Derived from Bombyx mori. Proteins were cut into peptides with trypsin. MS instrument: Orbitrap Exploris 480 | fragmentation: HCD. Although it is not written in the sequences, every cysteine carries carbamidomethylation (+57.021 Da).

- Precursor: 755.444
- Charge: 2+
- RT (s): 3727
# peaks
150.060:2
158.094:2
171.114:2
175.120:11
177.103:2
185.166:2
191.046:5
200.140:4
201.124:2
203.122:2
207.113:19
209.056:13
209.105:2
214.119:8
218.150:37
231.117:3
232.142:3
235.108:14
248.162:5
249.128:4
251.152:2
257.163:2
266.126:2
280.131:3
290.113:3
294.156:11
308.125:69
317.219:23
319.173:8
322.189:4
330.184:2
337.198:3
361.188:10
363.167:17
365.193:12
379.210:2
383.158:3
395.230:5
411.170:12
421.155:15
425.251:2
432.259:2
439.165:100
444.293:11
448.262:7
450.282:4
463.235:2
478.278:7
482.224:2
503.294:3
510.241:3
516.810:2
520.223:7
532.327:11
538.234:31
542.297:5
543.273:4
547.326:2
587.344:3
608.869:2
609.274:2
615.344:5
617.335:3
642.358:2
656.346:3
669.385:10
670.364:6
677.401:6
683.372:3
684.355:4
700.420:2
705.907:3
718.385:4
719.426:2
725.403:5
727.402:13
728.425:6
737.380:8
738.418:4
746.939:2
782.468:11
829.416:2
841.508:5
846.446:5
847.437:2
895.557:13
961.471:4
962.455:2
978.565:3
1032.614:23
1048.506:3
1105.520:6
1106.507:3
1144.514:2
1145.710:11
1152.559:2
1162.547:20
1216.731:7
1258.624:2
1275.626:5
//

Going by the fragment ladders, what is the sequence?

For precursor m/z 755.444 and charge 2+: neutral mass 1508.873 Da.

For the y series, read from the C-terminus and start from water plus a proton (19.018):
y1 175.120: +156.102 = R
y2 322.189: +147.069 = F
y4 532.327: +210.138 = a gap, perhaps L/I + P
y5 669.385: +137.058 = H
y6 782.468: +113.083 = L/I
y7 895.557: +113.089 = L/I
y8 1032.614: +137.057 = H
y9 1145.710: +113.096 = L/I
y10 1216.731: +71.021 = A
Subtracting the last y ion from MH+: 293.15 = a gap, perhaps H + R

b ladder (N-terminus first), start = proton (1.007):
b? 294.156: +293.149 = a gap, perhaps H + R
b? 365.193: +71.037 = A
b? 478.278: +113.085 = L/I
b? 615.344: +137.066 = H
b? 728.425: +113.081 = L/I
b? 841.508: +113.083 = L/I
b? 978.565: +137.057 = H

Combined: <293.149>ALHLLH<210.138>FR. These steps give only the mass of each gap. Mass does not tell L from I, so L stands for either.

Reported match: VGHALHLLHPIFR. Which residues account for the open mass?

- VGH: calculated 293.149, observed 293.149
- PI: calculated 210.137, observed 210.138
Total: 1508.873 Da calculated, 1508.873 Da from the precursor.

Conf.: confident
Peaks accounted for:
158.094	y1-NH3
175.120	y1
266.126	internal GHA
294.156	b3
322.189	y2
337.198	a4
365.193	b4
379.210	internal GHAL
450.282	a5
478.278	b5
516.810	y8(2+)
532.327	y4
587.344	a6
608.869	y10(2+)
615.344	b6
669.385	y5
677.401	y11(2+)
705.907	y12(2+)
728.425	b7
746.939	precursor-NH3(2+)
782.468	y6
841.508	b8
895.557	y7
978.565	b9
1032.614	y8
1145.710	y9
1216.731	y10